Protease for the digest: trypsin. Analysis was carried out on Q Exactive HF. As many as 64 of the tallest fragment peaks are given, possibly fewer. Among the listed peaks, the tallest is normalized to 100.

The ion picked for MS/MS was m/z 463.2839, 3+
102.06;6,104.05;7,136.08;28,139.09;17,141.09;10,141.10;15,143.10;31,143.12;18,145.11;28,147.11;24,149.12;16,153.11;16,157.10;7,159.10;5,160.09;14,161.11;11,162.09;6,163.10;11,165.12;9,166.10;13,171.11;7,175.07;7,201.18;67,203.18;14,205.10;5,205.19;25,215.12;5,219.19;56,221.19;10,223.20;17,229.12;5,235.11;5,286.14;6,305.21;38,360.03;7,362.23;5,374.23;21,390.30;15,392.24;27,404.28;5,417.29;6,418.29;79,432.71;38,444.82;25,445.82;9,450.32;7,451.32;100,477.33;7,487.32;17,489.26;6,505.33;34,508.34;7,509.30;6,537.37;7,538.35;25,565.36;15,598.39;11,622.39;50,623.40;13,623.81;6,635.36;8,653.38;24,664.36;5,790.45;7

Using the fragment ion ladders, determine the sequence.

Taking the precursor at m/z 463.2839 with its charge of 3+, we get a neutral mass of 1386.830 Da.

From the C-terminus, the y series, with water plus one proton (19.018) as its origin:
y1 451.32: +432.30 = K(+304.21)
y2 538.35: +87.03 = S
y3 653.38: +115.03 = D
What is left from the last y ion to MH+: 734.46 = a gap that this step does not resolve

The b ladder begins at 1.007 (a proton) and is read from the N-terminus:
b1 418.29: +417.28 = L/I with the terminal +304.21
b2 565.36: +147.07 = F
b3 622.39: +57.03 = G

From b 622.39, y 653.38 and the neutral mass: 113.07 = L/I

The spectrum matches [+304.2054]-LFGIDSK[+304.2054], whose calculated mass is 1386.833 Da. The ladders do not distinguish L from I.

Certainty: firm
Peak labels: y1 = 451.32, y2 = 538.35, y3 = 653.38, b1 = 418.29, b2 = 565.36, b3 = 622.39, y3-H2O = 635.36, a1 = 390.30, a2 = 537.37, internal GID = 286.14, cleaved tag = 305.21